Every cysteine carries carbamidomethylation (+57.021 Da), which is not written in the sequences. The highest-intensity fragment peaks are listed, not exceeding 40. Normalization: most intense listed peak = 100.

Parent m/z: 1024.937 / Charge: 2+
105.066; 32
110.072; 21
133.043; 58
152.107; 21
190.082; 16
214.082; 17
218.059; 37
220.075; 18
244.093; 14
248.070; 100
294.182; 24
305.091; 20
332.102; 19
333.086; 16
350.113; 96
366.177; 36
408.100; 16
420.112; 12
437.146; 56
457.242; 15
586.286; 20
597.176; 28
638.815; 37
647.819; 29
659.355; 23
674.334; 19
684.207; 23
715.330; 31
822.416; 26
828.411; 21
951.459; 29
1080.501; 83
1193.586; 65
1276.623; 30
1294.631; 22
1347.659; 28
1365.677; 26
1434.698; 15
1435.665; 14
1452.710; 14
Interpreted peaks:
Imm-H 110.07
Imm-C(cam) 133.04
y2 190.08
int(CG) 218.06
int(SC-CO) 220.08
int(SC) 248.07
int(PK(+68.03)) 294.18
int(SCG) 305.09
y3-H2O 332.10
y3-NH3 333.09
y3 350.11
b3 366.18
int(CSC) 408.10
y4 437.15
int(PK(+68.03)Y) 457.24
int(PK(+68.03)YE) 586.29
y5 597.18
b10-H2O(2+) 638.82
b10(2+) 647.82
b5 659.36
b11-H2O(2+) 674.33
y6 684.21
int(PK(+68.03)YEE) 715.33
b6 822.42
int(PK(+68.03)YEEI) 828.41
b7 951.46
b8 1080.50
b9 1193.59
b10-H2O 1276.62
b10 1294.63
b11-H2O 1347.66
b11 1365.68
b12-H2O 1434.70
b12-NH3 1435.67
b12 1452.71
Candidate: DIHPK(+68.03)YEEITASCSCGN
Estimated confidence: very likely, 90%
Chemical formula: C85H129N23O32S2
Theoretical neutral mass: 2047.8615 Da
Explained intensity: 92%
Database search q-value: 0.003
Species: Escherichia coli
Measured neutral mass: 2047.859 Da
Residues the ladder does not order: D1-H3, P4-K5, G16-N17

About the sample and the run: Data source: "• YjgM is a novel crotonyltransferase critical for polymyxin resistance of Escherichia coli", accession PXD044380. Sample: Escherichia coli. The study asks whether lysine crotonylation occurs in Escherichia coli and how the crotonyltransferase YjgM affects polymyxin resistance through crotonylation of PmrA. Crotonylated peptides were enriched from whole-cell protein digests and analysed by LC-MS/MS. Only one wild-type run is deposited here. Sample conditions: material: whole-cell protein; genotype: wild type; extract: crotonyl-lysine peptide enrichment. Cleavage enzyme: trypsin. The spectra come from Q Exactive, and fragmentation was by HCD.